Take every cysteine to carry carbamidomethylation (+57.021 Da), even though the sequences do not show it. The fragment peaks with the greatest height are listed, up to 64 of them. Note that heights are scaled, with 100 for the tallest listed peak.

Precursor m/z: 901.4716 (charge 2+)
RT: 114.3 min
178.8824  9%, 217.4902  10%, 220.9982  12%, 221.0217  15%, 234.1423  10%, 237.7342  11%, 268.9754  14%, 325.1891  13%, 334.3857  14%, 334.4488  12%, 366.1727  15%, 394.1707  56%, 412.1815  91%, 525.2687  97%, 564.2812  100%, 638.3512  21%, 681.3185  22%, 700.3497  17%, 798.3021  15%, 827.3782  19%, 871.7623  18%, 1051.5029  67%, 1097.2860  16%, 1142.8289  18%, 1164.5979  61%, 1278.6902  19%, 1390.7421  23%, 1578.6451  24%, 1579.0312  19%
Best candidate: [Gln->pyro-Glu]-QNSVLLLEQISSLCSK
Estimated probability: 0.90
PTMs: cyclisation to pyroglutamate on the N-terminus
Formula: C77H132N20O27S
Calculated monoisotopic mass: 1800.9292 Da
Cleavages seen: 7 of 15
Protein match: Mdm2-binding protein (MTBP, Q96DY7)
Taxon: Homo sapiens
Neutral mass: 1800.929 Da
Order taken from the database: Q1-V4, E8-I10, S11-L13, S15-K16
Peak annotations:
178.8824  9% [n/a], 217.4902  10% [n/a], 220.9982  12% [n/a], 221.0217  15% [n/a], 234.1423  10% [y2], 237.7342  11% [n/a], 268.9754  14% [n/a], 325.1891  13% [n/a], 334.3857  14% [n/a], 334.4488  12% [n/a], 366.1727  15% [n/a], 394.1707  56% [y3], 412.1815  91% [b4], 525.2687  97% [b5], 564.2812  100% [n/a], 638.3512  21% [b6], 681.3185  22% [y6], 700.3497  17% [n/a], 798.3021  15% [n/a], 827.3782  19% [n/a], 871.7623  18% [n/a], 1051.5029  67% [y9], 1097.2860  16% [n/a], 1142.8289  18% [n/a], 1164.5979  61% [y10], 1278.6902  19% [n/a], 1390.7421  23% [y12], 1578.6451  24% [n/a], 1579.0312  19% [n/a]

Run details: The biological material was derived from Homo sapiens. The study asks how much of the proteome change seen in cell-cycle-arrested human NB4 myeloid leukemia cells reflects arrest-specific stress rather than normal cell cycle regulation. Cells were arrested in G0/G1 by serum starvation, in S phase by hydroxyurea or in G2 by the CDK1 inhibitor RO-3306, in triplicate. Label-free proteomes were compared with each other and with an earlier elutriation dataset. Experimental condition: strain: NB4; material: cells; medium: RPMI-1640; method: label-free nanoLC-MS/MS, Q Exactive, Top10 HCD. The protease used was trypsin. Method used for fragmentation: HCD.